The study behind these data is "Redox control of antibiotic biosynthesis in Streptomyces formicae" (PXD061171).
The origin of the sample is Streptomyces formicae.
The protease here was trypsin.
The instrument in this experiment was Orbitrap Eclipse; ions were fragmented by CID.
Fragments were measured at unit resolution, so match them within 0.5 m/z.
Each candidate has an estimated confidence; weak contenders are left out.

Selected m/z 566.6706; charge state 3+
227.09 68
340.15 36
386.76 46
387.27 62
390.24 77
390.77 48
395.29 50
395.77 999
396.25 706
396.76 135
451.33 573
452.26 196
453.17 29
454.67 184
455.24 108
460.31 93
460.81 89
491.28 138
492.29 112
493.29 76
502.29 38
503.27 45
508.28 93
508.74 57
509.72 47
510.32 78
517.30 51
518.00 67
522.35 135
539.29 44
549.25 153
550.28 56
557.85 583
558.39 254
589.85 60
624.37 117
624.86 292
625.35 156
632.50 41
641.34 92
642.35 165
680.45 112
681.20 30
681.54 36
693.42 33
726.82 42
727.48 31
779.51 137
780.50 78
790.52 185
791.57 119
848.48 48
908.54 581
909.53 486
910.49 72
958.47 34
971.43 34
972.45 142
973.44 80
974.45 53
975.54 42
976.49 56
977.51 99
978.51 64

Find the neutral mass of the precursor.
A neutral mass of 1696.990 Da follows from (m/z − 1.00728) × 3.

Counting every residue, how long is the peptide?
It has 9 residues.

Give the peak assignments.
| m/z | ion |
|---|---|
| 395.77 | y4^2 |
| 908.54 | b5 |
| 451.33 | y1 |
| 452.26 | y1+i |
| 790.52 | y4 |
| 454.67 | b5^2 |
| 779.51 | b4 |
| 791.57 | y4+i |
| 680.45 | b3 |
| 460.31 | y5^2 |
| 780.50 | b4+i |
| 390.24 | b4^2 |
| 503.27 | b6^2 |
| 693.42 | y3 |

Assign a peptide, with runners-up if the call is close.
(+304.21)-EFVVEPELK(+304.21), probability 99%

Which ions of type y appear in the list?
y1, y3, y4 and y5.

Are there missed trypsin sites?
Zero missed sites.

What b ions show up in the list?
b3, b4, b5 and b6.

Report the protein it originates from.
S-adenosylmethionine synthase (metK, A0A291Q450), residues 216 to 224.